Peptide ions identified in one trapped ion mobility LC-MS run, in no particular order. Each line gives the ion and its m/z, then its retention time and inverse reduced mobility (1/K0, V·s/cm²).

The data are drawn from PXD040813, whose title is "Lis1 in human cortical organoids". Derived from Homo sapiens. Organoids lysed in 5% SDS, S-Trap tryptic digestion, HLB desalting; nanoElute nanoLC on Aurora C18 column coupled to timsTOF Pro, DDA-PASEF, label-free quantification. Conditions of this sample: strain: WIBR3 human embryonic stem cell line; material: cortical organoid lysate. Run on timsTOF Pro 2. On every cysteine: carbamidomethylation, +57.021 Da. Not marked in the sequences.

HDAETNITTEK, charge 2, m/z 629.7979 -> 1/K0 0.892, RT 7.3 min
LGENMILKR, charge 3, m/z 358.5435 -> 1/K0 0.698, RT 26.8 min
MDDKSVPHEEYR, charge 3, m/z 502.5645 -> 1/K0 0.834, RT 13.0 min
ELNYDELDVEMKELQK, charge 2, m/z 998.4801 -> 1/K0 1.146, RT 59.2 min
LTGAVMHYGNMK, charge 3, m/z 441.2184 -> 1/K0 0.768, RT 25.0 min
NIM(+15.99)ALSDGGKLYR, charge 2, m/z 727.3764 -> 1/K0 1.001, RT 31.9 min
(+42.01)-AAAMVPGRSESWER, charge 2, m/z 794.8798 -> 1/K0 1.040, RT 43.8 min
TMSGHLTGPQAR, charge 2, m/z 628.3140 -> 1/K0 0.888, RT 10.0 min
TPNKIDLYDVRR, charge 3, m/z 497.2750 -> 1/K0 0.761, RT 26.1 min
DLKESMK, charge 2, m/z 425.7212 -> 1/K0 0.783, RT 6.7 min
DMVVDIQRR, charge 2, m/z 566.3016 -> 1/K0 0.876, RT 26.6 min
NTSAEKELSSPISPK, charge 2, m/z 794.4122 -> 1/K0 1.047, RT 24.6 min
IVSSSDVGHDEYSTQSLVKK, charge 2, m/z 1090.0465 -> 1/K0 1.250, RT 28.8 min
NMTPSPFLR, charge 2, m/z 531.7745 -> 1/K0 0.819, RT 41.0 min
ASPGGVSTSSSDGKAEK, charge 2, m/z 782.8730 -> 1/K0 1.042, RT 4.1 min
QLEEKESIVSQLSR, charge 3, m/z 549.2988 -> 1/K0 0.825, RT 36.3 min
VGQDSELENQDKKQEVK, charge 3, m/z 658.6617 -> 1/K0 0.888, RT 9.5 min
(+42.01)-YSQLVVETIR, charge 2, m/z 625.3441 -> 1/K0 0.902, RT 31.5 min
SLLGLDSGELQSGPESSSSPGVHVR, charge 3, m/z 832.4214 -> 1/K0 0.940, RT 54.0 min
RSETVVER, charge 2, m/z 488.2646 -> 1/K0 0.800, RT 4.0 min
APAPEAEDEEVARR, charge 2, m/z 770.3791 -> 1/K0 0.984, RT 58.4 min
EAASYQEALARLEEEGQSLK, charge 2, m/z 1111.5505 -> 1/K0 1.232, RT 63.8 min
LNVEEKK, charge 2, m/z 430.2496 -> 1/K0 0.770, RT 3.9 min
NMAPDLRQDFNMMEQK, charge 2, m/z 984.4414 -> 1/K0 1.142, RT 53.7 min
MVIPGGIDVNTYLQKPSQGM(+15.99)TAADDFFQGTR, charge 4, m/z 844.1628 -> 1/K0 1.001, RT 73.9 min
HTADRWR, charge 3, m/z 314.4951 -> 1/K0 0.646, RT 3.5 min
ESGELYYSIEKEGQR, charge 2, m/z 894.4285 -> 1/K0 1.106, RT 34.9 min
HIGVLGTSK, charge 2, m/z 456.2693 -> 1/K0 0.791, RT 11.9 min
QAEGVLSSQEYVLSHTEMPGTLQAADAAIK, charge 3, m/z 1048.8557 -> 1/K0 1.055, RT 67.1 min
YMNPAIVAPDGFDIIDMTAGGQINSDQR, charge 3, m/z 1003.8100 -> 1/K0 1.010, RT 87.0 min
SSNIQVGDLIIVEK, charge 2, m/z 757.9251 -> 1/K0 1.019, RT 60.3 min
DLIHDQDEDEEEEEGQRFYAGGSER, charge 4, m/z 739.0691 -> 1/K0 0.934, RT 42.9 min
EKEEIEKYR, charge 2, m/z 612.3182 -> 1/K0 0.897, RT 6.9 min
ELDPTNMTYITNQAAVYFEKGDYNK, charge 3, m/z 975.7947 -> 1/K0 1.065, RT 73.8 min
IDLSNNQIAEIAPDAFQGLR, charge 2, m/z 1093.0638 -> 1/K0 1.187, RT 75.3 min
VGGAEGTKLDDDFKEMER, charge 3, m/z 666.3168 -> 1/K0 0.888, RT 37.3 min
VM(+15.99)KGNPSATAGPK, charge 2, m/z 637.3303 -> 1/K0 0.896, RT 4.0 min
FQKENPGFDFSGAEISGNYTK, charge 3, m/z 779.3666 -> 1/K0 0.891, RT 50.6 min
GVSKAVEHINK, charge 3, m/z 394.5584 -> 1/K0 0.685, RT 7.1 min
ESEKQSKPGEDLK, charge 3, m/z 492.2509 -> 1/K0 0.788, RT 3.9 min
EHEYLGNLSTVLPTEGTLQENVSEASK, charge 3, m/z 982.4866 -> 1/K0 0.999, RT 65.5 min
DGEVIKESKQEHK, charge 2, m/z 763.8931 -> 1/K0 0.987, RT 3.4 min
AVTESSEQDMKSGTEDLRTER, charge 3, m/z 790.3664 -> 1/K0 0.973, RT 22.5 min
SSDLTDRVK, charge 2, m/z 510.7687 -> 1/K0 0.829, RT 9.1 min
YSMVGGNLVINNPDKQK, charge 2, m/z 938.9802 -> 1/K0 1.138, RT 40.7 min
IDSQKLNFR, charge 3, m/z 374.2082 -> 1/K0 0.676, RT 20.5 min
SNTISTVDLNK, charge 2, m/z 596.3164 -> 1/K0 0.870, RT 26.2 min
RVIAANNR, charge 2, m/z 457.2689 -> 1/K0 0.768, RT 1.7 min
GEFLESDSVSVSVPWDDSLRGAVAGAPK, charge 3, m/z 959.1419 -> 1/K0 1.021, RT 71.3 min
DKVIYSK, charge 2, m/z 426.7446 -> 1/K0 0.738, RT 4.4 min
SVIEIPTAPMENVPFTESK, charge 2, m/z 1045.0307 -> 1/K0 1.160, RT 70.9 min
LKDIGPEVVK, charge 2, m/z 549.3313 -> 1/K0 0.860, RT 23.9 min
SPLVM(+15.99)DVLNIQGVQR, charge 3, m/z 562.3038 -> 1/K0 0.803, RT 60.8 min
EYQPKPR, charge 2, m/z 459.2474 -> 1/K0 0.800, RT 3.7 min
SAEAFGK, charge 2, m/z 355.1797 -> 1/K0 0.682, RT 5.8 min
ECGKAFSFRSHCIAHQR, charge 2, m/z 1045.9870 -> 1/K0 1.146, RT 81.6 min
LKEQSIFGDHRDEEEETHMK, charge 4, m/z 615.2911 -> 1/K0 0.830, RT 29.1 min
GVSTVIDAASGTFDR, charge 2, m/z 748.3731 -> 1/K0 0.957, RT 53.5 min
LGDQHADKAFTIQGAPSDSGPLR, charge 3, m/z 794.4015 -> 1/K0 0.905, RT 42.1 min
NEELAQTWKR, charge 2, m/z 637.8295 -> 1/K0 0.919, RT 18.5 min
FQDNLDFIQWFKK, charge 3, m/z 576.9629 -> 1/K0 0.813, RT 73.9 min
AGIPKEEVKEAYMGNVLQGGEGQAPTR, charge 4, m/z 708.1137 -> 1/K0 0.946, RT 45.6 min
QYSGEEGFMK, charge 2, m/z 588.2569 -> 1/K0 0.862, RT 24.5 min
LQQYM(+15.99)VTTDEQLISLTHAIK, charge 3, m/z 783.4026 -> 1/K0 0.948, RT 66.7 min
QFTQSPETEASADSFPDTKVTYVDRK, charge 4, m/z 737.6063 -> 1/K0 0.947, RT 43.0 min
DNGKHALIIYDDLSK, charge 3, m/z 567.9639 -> 1/K0 0.768, RT 43.2 min
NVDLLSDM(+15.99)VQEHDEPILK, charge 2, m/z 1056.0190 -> 1/K0 1.205, RT 53.7 min
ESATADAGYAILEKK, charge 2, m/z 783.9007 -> 1/K0 1.066, RT 34.2 min
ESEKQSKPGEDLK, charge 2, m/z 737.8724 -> 1/K0 0.954, RT 3.9 min
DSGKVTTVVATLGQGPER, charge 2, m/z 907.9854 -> 1/K0 1.072, RT 42.9 min